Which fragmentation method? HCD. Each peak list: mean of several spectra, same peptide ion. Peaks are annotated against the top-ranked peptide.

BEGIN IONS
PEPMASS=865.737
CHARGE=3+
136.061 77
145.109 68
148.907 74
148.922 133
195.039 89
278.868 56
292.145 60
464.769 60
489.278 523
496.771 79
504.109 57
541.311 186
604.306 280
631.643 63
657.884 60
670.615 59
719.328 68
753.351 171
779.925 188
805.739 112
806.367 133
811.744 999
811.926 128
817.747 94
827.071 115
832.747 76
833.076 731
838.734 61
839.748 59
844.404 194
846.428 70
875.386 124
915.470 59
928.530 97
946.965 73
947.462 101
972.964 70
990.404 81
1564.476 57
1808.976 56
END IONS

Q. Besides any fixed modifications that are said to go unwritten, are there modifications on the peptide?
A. Yes, namely an iTRAQ 4-plex tag on the N-terminus, oxidation on M1, an iTRAQ 4-plex tag on K5, an iTRAQ 4-plex tag on K8 and phosphorylation on S11.

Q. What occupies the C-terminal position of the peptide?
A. Arginine, R.

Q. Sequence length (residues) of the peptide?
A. Residue count: 18.

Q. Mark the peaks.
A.
489.278  y4
604.306  y5 +D
719.328  y6 +D
806.367  y7 +S
292.145  b1 +(+144.10)-M(+15.99)
496.771  b6++
811.926  b10++
875.386  y8-H3PO4
753.351  y12-H3PO4++
946.965  y14-H3PO4++
541.311  b4-CH4SO
928.530  b6-CH4SO
947.462  b13-H3PO4++
833.076  p-H3PO4+++
844.404  p-CH4SO+++
145.109  whole tag

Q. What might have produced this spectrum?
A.
1) (+144.10)-M(+15.99)VVDK(+144.10)DNK(+144.10)EDS(+79.97)SDDINSR | 95%

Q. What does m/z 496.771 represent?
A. m/z 496.771 is assigned as b6++, that is, the first 6 residues (MVVDKD), charge 2+.

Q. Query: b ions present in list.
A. b1, b6 and b10.

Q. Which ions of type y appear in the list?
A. y4, y5, y6 and y7.